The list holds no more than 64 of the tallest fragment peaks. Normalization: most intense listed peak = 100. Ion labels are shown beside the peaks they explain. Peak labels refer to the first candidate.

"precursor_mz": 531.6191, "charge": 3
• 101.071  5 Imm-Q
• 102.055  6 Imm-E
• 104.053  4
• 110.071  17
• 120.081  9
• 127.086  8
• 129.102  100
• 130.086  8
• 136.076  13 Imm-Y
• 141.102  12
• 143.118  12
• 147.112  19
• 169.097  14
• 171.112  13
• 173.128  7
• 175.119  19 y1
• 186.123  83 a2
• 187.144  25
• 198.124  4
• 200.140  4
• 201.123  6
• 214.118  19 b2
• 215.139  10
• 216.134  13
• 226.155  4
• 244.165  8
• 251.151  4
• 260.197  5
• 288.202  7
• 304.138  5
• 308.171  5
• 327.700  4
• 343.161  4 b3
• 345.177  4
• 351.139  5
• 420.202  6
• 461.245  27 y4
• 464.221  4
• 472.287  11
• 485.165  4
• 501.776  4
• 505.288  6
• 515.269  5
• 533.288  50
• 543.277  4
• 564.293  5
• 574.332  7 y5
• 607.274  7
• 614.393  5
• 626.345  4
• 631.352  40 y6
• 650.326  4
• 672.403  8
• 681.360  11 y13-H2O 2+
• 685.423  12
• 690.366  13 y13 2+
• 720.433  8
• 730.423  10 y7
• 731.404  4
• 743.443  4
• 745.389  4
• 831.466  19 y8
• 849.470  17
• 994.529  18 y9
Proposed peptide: NVEAGKYTVGLGQTR (prob. 99%)
Formula: C68H113N21O23
Monoisotopic mass: 1591.8318 Da
Explained intensity: 36%
Observed mass: 1591.835 Da

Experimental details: The sample derives from Homo sapiens. Fragmentation | HCD.